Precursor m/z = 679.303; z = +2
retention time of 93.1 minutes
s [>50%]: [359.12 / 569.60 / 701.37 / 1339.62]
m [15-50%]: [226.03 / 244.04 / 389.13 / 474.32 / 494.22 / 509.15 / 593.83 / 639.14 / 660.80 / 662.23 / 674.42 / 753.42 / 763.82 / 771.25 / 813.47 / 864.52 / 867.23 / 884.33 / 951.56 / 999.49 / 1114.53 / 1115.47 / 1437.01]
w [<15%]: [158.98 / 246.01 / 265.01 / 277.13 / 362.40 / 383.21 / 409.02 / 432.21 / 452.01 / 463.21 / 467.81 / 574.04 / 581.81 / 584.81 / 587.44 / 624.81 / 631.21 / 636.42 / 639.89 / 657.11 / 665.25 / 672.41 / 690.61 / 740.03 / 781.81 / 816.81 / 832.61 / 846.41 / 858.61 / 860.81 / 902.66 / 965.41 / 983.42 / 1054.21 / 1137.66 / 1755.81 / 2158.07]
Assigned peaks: 244.04 is y_2; 359.12 is y_3; 474.32 is y_4; 587.44 is y_5; 701.37 is y_6; 864.52 is y_7; 951.56 is y_8; 1137.66 is y_9; 569.60 is y_9 2+; 494.22 is b_4; 657.11 is b_5; 771.25 is b_6; 884.33 is b_7; 999.49 is b_8; 1114.53 is b_9; 846.41 is y_7-H2O; 389.13 is b_3-H2O; 639.14 is b_5-H2O; 753.42 is b_6-H2O; 158.98 is Imm-W
Interpretation: GYWSYNLDDPK (confidence 0.99)
Mods: none
Chemical formula: C63H84N14O20
Backbone bonds with an ion: 8 of 10
Protein match: Cadherin domain-containing protein, DUF4347 (dnm_038860, A0A975BLU0)
Position in protein: 6627-6637
Neutral mass: 1356.591 Da

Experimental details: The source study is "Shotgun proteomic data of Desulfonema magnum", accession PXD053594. This sample is of Desulfonema magnum str. Montpellier origin. The sample: material: cells; medium: benzoate; extract: whole-cell lysate, in-solution tryptic digest (shotgun). Proteins were digested with trypsin. Instrument: Bruker Daltonics amaZon series. The fragment scans are low resolution (about ±0.5 m/z).